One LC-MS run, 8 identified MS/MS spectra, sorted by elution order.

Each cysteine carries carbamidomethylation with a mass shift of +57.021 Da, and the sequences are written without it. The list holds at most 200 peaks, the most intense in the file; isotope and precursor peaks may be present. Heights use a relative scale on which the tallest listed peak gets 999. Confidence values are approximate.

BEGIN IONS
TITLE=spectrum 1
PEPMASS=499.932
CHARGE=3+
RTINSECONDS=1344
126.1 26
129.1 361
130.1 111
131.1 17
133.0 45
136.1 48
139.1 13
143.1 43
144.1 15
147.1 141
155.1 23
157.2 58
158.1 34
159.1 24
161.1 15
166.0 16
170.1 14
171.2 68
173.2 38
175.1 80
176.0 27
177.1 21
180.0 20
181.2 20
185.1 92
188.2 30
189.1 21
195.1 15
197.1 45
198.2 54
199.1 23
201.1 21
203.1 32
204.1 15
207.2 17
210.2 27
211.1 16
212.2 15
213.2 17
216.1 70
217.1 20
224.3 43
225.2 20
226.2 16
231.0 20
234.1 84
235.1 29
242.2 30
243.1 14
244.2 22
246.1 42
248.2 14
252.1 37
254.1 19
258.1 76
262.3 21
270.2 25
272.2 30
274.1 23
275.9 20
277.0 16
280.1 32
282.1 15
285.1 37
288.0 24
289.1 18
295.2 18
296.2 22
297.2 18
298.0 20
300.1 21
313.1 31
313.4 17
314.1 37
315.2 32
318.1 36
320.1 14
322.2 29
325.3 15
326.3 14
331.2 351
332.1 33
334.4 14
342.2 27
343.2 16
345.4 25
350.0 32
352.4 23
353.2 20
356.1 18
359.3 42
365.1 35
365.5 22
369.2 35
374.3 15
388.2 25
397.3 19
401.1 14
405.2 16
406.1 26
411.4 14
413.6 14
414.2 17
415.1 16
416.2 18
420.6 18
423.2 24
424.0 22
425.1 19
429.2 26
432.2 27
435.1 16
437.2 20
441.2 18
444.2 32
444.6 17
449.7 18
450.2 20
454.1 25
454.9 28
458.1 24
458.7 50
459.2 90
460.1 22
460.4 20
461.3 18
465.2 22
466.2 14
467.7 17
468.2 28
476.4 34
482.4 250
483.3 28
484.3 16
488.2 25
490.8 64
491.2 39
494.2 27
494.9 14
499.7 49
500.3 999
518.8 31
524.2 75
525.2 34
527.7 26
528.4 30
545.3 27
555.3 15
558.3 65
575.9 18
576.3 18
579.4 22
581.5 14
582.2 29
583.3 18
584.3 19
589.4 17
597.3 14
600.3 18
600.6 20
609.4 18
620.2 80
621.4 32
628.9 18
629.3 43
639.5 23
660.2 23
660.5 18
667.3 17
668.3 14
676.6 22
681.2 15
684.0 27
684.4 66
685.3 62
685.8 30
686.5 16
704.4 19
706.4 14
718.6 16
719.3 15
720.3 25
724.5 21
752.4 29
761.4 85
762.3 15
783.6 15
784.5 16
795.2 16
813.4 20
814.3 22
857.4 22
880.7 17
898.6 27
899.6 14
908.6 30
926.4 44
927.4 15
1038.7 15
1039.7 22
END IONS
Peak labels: y1-H2O = 129.1 | y1 = 147.1 | y2-H2O = 216.1 | y2 = 234.1 | b2 = 242.2 | y3-NH3 = 314.1 | y3 = 331.2 | b7++ = 369.2 | y4 = 444.2 | b6-H2O = 582.2 | y12-H2O++ or y12-NH3++ = 620.2 | y13++ = 685.8 | y7 = 761.4 | y7 13C = 762.3
Call: KLAESAHTSEIPSK, probability 99%
Backbone bonds with an ion: 7 of 13

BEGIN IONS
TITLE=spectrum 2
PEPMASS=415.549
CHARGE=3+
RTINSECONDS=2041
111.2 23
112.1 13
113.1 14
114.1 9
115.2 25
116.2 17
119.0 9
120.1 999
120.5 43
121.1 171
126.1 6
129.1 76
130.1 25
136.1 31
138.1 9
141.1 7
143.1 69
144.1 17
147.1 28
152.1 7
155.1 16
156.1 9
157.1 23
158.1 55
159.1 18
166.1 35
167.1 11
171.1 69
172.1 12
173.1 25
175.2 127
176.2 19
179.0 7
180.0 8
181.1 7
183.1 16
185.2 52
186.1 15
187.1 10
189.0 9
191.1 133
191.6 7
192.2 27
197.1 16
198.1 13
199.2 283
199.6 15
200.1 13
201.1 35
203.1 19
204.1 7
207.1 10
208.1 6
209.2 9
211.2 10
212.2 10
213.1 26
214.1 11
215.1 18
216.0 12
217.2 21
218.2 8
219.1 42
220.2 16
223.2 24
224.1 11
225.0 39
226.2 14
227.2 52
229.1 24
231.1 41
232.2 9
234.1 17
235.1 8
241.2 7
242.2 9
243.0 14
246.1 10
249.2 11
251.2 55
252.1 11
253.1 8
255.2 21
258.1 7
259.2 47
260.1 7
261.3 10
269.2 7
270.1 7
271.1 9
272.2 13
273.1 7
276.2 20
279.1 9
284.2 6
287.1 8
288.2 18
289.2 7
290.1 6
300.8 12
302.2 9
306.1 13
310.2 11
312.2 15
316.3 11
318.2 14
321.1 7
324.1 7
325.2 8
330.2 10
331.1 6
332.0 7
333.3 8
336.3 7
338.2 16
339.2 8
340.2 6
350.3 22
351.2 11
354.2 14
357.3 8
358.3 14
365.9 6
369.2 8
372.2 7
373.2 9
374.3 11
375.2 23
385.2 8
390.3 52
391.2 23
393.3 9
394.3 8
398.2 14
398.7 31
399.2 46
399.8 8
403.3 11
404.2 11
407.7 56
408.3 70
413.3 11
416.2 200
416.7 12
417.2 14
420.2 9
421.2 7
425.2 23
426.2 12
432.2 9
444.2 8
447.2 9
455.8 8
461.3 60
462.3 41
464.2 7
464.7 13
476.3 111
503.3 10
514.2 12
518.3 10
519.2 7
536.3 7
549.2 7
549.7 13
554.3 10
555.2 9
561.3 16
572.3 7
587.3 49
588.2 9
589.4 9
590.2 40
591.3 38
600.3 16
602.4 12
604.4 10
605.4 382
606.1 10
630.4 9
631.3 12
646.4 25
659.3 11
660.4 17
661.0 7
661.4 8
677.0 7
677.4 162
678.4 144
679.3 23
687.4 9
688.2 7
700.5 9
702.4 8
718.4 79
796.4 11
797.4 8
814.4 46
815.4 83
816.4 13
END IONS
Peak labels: Imm-F = 120.1 | y1 = 175.2 | a2 = 191.1 | b2 = 219.1 | y4 = 390.3 | y5 = 461.3 | y6 = 590.2 | y7 = 677.4 | y8 = 814.4
Call: FAVIHSEAGSAR, probability 99%
Backbone bonds with an ion: 7 of 11

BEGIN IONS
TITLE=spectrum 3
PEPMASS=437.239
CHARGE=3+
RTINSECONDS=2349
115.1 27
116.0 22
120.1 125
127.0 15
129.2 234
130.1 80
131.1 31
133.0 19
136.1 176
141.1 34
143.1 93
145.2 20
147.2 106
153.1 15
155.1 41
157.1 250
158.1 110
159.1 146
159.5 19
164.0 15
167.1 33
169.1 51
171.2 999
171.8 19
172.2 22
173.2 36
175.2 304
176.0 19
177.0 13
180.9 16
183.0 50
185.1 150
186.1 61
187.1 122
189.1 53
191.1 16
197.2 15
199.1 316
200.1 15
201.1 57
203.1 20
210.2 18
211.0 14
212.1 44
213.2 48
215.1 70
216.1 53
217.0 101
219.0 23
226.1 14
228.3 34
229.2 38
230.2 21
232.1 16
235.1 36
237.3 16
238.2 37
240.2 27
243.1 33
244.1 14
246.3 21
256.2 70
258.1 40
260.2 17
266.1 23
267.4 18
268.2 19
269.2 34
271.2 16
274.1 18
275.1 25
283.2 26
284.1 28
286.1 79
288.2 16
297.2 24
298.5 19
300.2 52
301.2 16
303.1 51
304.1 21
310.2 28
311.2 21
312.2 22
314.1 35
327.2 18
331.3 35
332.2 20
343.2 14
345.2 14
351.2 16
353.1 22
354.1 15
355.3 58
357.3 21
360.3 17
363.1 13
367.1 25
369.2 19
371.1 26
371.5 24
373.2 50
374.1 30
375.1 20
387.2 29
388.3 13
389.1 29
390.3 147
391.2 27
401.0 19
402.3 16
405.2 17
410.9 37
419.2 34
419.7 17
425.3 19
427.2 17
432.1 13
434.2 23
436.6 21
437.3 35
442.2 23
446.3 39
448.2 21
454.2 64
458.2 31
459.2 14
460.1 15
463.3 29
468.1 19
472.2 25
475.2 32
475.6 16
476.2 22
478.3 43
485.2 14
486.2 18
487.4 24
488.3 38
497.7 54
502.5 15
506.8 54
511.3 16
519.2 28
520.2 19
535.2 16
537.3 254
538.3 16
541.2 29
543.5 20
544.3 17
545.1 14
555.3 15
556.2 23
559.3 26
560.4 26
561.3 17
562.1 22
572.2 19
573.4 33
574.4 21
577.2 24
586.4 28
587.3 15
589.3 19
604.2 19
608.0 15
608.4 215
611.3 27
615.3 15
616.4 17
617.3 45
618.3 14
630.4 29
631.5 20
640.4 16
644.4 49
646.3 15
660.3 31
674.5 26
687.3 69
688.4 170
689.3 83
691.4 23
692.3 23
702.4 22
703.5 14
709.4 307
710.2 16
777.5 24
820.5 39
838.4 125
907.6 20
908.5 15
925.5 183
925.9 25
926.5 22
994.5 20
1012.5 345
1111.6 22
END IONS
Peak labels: Imm-F = 120.1 | y1-H2O = 157.1 | a2 = 171.2 | y1 = 175.2 | b2 = 199.1 | y3 = 390.3 | y3 13C = 391.2 | b5 = 472.2 | y4 = 537.3 | y4 13C = 538.3 | y5 = 608.4 | b7 = 702.4 | y6 = 709.4 | y6 13C = 710.2 | y7 = 838.4 | y8 = 925.5 | y9 = 1012.5 | y10 = 1111.6
Call: VVVSSETAFSKR, probability 99%
Backbone bonds with an ion: 9 of 11

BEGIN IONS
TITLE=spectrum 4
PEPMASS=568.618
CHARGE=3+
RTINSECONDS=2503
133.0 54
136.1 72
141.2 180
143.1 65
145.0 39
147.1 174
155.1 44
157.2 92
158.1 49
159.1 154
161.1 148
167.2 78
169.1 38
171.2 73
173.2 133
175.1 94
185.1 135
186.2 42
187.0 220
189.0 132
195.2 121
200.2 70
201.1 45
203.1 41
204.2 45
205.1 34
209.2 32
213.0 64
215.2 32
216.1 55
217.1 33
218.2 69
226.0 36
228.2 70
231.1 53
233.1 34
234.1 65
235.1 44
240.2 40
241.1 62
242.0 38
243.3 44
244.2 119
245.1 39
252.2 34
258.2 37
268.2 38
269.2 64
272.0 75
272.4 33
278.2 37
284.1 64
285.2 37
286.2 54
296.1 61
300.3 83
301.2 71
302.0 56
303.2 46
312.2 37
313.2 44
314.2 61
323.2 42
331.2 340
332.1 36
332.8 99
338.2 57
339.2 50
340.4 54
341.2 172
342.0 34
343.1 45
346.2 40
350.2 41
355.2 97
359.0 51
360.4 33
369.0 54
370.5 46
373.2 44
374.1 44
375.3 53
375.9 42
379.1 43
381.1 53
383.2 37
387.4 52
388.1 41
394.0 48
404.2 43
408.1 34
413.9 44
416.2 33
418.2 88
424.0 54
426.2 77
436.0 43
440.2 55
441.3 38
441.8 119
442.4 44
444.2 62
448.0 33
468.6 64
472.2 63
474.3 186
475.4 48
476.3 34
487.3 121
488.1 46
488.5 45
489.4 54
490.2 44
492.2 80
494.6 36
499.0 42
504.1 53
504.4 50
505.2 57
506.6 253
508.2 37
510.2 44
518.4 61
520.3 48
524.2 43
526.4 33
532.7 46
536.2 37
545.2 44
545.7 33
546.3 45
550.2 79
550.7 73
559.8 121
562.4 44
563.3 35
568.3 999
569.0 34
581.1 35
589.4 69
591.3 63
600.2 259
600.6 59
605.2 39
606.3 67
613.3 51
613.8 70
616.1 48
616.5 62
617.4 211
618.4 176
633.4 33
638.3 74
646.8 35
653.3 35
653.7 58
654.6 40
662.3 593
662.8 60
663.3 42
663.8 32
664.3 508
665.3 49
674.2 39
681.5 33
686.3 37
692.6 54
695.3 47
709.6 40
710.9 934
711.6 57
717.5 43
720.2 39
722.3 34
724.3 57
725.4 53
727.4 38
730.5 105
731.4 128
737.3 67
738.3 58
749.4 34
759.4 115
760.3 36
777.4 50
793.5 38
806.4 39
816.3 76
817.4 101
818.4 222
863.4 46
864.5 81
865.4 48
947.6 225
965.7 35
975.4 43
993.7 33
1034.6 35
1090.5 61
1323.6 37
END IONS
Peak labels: y1 = 147.1 | Imm-W = 159.1 | b2 = 187.0 | y2 = 234.1 | b3 = 284.1 | y3 = 331.2 | b4 = 381.1 | y4 = 418.2 | y13+++ = 474.3 | y9++ or y5-H2O = 487.3 | y5 = 505.2 | b11++ = 600.2 | y12++ = 662.3 | y13++ = 710.9 | b7 = 731.4 | y14++ = 759.4 | y15++ = 817.4 | y12 = 1323.6
Call: ADPPPPRPNAWSSPSK, probability 99%
Backbone bonds with an ion: 10 of 15

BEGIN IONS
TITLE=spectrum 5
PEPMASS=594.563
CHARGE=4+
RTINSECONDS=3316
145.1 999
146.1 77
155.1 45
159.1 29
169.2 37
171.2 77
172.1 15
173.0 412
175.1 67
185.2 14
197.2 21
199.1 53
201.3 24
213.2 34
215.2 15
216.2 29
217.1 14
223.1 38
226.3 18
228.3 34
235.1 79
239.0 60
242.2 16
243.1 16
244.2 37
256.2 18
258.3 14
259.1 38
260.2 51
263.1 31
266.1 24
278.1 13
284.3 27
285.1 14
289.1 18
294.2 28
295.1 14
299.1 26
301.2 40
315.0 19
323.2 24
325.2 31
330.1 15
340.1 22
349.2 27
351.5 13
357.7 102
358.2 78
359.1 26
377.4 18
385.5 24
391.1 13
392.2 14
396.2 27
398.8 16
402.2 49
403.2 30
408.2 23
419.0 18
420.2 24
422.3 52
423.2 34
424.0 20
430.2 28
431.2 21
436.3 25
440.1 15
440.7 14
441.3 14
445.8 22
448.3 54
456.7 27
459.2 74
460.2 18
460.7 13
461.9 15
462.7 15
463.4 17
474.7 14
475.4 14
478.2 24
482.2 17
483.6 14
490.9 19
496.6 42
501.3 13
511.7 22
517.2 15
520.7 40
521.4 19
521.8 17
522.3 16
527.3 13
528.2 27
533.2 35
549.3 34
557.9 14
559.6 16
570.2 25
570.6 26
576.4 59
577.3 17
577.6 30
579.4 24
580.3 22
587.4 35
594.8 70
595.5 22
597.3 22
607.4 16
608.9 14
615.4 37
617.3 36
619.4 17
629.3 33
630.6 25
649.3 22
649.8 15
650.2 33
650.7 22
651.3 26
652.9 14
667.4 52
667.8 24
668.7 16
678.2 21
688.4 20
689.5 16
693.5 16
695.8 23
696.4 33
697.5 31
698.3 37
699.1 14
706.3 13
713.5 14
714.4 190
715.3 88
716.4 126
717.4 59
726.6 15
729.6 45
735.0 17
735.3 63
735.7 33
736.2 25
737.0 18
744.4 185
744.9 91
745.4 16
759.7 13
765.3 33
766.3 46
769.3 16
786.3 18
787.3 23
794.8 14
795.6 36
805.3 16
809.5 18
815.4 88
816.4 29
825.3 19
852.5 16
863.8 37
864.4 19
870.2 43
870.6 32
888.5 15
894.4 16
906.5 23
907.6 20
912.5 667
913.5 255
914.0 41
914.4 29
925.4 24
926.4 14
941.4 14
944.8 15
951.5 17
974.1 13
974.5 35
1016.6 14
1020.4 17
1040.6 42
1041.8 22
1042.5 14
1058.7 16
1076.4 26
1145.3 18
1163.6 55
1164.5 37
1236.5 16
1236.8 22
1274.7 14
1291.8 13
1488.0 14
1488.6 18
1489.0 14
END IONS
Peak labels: a2 = 145.1 | b2-H2O = 155.1 | b2 = 173.0 | y1 = 175.1 | b3 = 260.2 | b4-H2O = 299.1 | y6++ = 357.7 | y3 = 402.2 | b5 = 430.2 | y5 = 617.3 | b7 = 650.2 | y12++ = 667.4 | y6 = 714.4 | y6 13C = 715.3 | y14++ = 744.4 | b8 = 787.3 | y7 = 815.4 | y7 13C = 816.4 | y8 = 912.5 | y8 13C = 913.5 | y9 = 1040.6 | y9 13C = 1041.8
Call: TASGIGYHTPGPPVKPTPTNLNR, probability 99%
Backbone bonds with an ion: 14 of 22

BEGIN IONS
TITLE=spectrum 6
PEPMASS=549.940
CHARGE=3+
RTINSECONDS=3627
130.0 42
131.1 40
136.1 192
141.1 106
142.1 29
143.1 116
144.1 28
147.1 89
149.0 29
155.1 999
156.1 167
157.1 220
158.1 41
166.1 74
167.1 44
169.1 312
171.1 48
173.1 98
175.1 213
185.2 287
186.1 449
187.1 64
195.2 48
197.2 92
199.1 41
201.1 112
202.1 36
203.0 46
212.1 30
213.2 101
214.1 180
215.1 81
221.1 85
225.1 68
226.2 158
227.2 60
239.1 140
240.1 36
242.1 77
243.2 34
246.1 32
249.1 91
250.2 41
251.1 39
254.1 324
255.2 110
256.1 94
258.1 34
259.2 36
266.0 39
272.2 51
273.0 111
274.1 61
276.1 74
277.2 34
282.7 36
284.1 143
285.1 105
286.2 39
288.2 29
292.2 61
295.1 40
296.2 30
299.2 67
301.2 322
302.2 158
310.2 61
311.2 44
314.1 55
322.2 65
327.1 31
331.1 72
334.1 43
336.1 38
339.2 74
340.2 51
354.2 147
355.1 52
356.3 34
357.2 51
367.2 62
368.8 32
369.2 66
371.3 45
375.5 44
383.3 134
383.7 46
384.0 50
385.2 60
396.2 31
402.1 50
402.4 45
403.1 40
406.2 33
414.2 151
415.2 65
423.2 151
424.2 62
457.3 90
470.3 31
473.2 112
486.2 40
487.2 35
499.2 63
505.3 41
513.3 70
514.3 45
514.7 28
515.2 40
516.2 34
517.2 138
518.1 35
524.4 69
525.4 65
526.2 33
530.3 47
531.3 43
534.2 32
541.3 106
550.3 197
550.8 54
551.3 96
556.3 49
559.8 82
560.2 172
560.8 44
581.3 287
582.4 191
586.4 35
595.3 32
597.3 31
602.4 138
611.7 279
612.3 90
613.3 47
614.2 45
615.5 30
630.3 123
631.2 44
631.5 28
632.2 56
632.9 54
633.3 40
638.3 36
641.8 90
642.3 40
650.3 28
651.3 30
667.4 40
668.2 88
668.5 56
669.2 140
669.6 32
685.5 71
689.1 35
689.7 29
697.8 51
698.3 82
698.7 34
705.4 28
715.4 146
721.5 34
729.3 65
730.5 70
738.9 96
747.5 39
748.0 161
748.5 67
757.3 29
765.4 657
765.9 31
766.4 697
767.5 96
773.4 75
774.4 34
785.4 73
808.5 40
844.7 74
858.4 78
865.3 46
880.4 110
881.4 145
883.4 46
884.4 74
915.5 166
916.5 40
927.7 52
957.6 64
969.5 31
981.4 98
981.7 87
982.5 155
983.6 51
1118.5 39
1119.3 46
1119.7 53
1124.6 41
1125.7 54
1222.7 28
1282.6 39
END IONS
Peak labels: Imm-Y = 136.1 | b2 = 155.1 | y1-H2O = 157.1 | y1 = 175.1 | a3 = 226.2 | b3 = 254.1 | y2 = 276.1 | b4 = 367.2 | y7++ = 383.3 | y3 = 423.2 | b5 = 530.3 | y10++ = 560.2 | y5 = 581.3 | y11++ = 641.8 | b6 = 667.4 | y12++ = 698.3 | y7 = 765.4 | y8 = 880.4 | b8 = 883.4 | y9 = 981.4 | y10 = 1118.5 | b11 = 1124.6
Call: GPVLYHTDPSGTFTR, probability 99%
Backbone bonds with an ion: 12 of 14

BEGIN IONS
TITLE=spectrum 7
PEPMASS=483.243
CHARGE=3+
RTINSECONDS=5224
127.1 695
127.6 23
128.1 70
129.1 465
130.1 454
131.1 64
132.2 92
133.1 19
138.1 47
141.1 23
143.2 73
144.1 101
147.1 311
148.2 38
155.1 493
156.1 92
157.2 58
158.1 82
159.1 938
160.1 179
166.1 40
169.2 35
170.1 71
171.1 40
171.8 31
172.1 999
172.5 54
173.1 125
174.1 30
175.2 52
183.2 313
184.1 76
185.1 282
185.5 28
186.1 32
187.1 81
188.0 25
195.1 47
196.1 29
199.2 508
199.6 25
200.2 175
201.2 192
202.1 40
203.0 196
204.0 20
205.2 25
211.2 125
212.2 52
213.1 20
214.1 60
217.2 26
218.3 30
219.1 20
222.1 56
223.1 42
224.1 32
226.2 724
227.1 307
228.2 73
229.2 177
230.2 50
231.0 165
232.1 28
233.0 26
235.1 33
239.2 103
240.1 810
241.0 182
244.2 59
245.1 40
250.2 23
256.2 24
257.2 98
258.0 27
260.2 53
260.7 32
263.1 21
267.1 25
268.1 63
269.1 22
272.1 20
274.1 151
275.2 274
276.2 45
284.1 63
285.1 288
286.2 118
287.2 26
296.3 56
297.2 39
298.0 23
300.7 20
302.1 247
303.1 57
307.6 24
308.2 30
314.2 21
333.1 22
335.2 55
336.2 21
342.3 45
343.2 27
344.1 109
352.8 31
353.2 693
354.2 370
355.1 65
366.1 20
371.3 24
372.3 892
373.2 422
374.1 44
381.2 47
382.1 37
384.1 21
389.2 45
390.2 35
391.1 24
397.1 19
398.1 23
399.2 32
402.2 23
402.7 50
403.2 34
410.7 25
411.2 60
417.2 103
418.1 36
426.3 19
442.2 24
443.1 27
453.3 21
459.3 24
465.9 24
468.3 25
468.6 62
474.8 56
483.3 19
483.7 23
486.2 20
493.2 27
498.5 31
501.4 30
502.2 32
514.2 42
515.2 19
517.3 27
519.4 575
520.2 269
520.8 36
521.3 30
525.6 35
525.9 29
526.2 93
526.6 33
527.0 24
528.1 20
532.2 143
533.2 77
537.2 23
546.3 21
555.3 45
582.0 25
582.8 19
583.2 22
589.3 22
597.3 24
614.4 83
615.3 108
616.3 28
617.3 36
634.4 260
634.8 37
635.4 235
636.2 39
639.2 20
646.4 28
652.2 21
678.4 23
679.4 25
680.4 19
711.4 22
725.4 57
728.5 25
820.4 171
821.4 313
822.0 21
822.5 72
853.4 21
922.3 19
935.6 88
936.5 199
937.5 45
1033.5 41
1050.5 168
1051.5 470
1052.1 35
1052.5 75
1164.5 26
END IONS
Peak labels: y1-H2O = 129.1 | a2 = 144.1 | y1 = 147.1 | b2-NH3 = 155.1 | Imm-W = 159.1 | b2 = 172.1 | a3 or y2-H2O = 257.2 | y2 = 275.2 | b3 = 285.1 | y3 = 372.3 | y4 = 519.4 | y4 13C = 520.2 | y8++ = 526.2 | y5 = 634.4 | y6 = 820.4 | y7 = 935.6 | y8 = 1050.5
Call: GNLIDDWDFPKK, probability 99%
Backbone bonds with an ion: 10 of 11

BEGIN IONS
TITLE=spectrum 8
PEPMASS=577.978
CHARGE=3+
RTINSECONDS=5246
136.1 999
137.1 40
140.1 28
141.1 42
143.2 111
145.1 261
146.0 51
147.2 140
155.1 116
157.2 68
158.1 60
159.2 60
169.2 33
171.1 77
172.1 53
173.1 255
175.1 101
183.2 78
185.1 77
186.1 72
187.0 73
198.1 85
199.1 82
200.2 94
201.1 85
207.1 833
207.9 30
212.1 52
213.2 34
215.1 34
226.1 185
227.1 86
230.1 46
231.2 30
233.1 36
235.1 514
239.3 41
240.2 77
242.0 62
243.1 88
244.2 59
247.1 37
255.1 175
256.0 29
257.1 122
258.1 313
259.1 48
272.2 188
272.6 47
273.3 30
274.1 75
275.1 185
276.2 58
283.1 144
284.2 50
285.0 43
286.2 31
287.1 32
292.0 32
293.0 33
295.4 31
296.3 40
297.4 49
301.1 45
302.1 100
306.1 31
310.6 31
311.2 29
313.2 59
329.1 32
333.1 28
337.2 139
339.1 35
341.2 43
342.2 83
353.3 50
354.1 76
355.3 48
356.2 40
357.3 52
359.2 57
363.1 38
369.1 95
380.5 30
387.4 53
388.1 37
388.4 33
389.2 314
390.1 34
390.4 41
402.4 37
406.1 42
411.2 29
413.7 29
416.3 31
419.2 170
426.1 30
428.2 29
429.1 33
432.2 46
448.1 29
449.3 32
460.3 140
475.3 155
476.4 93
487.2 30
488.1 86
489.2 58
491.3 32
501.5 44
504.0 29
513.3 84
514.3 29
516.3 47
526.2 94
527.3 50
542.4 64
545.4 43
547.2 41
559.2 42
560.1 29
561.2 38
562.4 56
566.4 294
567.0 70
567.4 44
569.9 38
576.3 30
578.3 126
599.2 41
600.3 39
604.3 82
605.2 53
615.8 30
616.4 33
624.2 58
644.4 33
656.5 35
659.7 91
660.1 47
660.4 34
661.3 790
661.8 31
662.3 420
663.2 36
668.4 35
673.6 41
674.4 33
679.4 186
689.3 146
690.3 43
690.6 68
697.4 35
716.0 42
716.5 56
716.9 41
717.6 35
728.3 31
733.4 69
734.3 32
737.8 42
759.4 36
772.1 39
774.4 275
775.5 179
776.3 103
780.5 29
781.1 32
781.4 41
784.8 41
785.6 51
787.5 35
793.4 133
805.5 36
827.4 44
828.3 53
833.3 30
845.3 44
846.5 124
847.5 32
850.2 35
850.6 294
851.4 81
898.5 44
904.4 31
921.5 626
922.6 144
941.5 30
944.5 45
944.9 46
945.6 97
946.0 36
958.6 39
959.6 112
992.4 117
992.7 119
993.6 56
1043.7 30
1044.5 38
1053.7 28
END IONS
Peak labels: Imm-Y = 136.1 | a2 = 145.1 | y1 = 147.2 | b2-H2O = 155.1 | b2 = 173.1 | y2-H2O = 257.1 | y2-NH3 = 258.1 | y2 = 275.1 | b3-H2O = 283.1 | y4 = 475.3 | b5 = 526.2 | y5 = 604.3 | y6 = 661.3 | b6 = 689.3 | b6 13C = 690.3 | y7 = 774.4 | y7 13C = 775.5 | b15++ = 793.4 | y9 = 944.5 | b9 = 958.6
Call: ATQPQYVGLLGESIQK, probability 99%
Backbone bonds with an ion: 10 of 15

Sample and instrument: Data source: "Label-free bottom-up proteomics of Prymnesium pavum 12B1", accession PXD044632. The specimen is from Prymnesium parvum. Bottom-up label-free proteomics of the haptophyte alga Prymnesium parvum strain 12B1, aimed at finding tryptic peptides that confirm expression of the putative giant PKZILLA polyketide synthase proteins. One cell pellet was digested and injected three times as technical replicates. Sample details: strain: 12B1; material: lyophilized cell pellet; extract: tryptic peptides (urea/SDS lysate). Peptides were produced with trypsin as the protease. Instrument: Orbitrap Fusion; fragmentation: HCD. MS2 resolution: low (0.5 m/z tolerance).